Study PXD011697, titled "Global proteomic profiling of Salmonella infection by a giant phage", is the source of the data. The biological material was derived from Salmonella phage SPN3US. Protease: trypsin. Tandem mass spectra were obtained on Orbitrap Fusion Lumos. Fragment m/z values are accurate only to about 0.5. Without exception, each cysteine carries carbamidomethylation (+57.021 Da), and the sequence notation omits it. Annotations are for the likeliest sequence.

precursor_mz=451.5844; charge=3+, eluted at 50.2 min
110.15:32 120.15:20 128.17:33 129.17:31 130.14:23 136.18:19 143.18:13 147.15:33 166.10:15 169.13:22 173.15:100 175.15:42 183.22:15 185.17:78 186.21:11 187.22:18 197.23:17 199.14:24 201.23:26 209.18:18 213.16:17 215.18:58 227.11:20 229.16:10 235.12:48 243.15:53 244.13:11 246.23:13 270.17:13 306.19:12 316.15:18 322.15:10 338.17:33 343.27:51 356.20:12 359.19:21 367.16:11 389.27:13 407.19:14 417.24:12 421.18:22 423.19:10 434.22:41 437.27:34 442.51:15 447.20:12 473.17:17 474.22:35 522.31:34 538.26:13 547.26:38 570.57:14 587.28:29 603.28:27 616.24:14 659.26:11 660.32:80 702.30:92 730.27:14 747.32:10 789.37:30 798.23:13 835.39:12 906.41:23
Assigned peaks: 147.15 [y1 +K], 246.23 [y2 +V], 343.27 [y3 +P], 603.28 [y5 +PY], 835.39 [y7 +TM], 906.41 [y8 +A], 522.31 [y9²⁺ +H], 213.16 [b2 +LV], 447.20 [b4 +PH], 229.16 [y2-NH3], 185.17 [a2], 110.15 [imm H], 136.18 [imm Y]
Peptide: LVPHATMPYPVK (prob. 99%)
Formula: C64H101N15O15S; Monoisotopic mass: 1351.7322 Da; Precursor error: -0.6 ppm; Cleavages seen: 8 of 11; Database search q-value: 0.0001; Order taken from the database: L1-V2, T6-M7, P8-Y9